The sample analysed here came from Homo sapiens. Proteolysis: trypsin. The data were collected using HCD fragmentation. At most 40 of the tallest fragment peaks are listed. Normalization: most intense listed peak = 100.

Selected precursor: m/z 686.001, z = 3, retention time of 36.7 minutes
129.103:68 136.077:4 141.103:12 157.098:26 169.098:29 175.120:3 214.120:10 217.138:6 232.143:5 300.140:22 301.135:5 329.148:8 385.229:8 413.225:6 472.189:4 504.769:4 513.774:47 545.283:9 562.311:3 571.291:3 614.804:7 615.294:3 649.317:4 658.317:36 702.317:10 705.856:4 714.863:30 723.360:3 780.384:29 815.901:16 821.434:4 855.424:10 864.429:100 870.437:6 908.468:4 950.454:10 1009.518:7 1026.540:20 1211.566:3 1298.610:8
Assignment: GVGDPAMISSDTSYLSSRGR - 99%
Modifications: none; Formula: C84H138N26O32S; Backbone bonds with an ion: 13 of 19; From protein: 1-aminocyclopropane-1-carboxylate synthase-like protein 1 (ACCS, Q96QU6); Taxon: Homo sapiens
Fragment matches: y1 = 175.120, y2 = 232.143, y5 = 562.311, y9 = 1026.540, y9++ = 513.774, y10++ = 571.291, y11++ = 614.804, y12++ = 658.317, y13++ = 714.863, y14++ = 780.384, y15++ = 815.901, y16++ = 864.429, y18++ = 950.454, b2 = 157.098, b3 = 214.120, b4 = 329.148, y5-NH3 = 545.283, y7-NH3 = 821.434, y8-NH3 = 908.468, y9-NH3 = 1009.518, y9-H2O++ = 504.769, y11-NH3 = 1211.566, y12-NH3 = 1298.610, y12-H2O++ = 649.317, y13-H2O++ = 705.856, y16-H2O++ = 855.424, b8-H2O = 723.360, a2 = 129.103, internal PA-CO = 141.103, internal PA = 169.098, internal PAM = 300.140, internal PAMI = 413.225, immonium Y = 136.077